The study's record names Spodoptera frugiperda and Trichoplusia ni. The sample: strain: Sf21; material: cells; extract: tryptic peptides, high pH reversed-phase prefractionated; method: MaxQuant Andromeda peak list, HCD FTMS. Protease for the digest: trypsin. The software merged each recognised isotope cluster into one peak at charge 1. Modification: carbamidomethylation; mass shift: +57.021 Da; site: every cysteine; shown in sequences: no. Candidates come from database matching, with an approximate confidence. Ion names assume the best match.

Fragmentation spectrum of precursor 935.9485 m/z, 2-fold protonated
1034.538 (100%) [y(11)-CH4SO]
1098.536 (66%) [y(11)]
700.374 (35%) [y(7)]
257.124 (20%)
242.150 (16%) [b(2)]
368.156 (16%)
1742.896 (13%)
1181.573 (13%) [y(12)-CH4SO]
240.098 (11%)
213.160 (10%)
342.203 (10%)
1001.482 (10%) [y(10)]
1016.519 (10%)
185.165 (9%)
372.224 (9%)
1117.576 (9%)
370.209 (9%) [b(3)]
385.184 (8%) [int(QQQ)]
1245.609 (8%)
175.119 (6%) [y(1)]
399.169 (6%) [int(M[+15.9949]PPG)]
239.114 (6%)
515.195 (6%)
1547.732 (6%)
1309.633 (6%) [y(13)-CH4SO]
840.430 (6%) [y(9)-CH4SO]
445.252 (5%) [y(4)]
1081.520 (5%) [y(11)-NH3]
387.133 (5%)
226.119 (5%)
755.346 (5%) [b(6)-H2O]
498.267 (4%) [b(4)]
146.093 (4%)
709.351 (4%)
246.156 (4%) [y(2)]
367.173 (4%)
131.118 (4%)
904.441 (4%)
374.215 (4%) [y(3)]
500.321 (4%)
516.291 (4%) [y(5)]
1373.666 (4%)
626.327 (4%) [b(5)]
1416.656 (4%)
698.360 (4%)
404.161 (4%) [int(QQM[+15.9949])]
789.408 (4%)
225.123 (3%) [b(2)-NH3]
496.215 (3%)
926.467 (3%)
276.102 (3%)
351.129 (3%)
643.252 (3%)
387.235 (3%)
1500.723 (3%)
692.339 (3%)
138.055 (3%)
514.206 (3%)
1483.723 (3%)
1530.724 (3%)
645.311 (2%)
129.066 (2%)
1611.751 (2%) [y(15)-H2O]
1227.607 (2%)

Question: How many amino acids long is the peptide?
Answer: 17 residues long.

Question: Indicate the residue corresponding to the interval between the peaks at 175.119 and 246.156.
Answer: The match is alanine (A): gap 71.037, residue mass 71.037.

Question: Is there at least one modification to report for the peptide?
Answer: Yes, the peptide has oxidation on M6 and oxidation on M10.

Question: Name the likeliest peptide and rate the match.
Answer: IQQQQM[+15.9949]PPGM[+15.9949]PSAAQAR
Confidence in the match: 99%

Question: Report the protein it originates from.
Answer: Cleavage stimulation factor subunit 2 isoform X2 (LOC118269632, A0A9R0D5Q7, Spodoptera frugiperda), residues 337 to 353.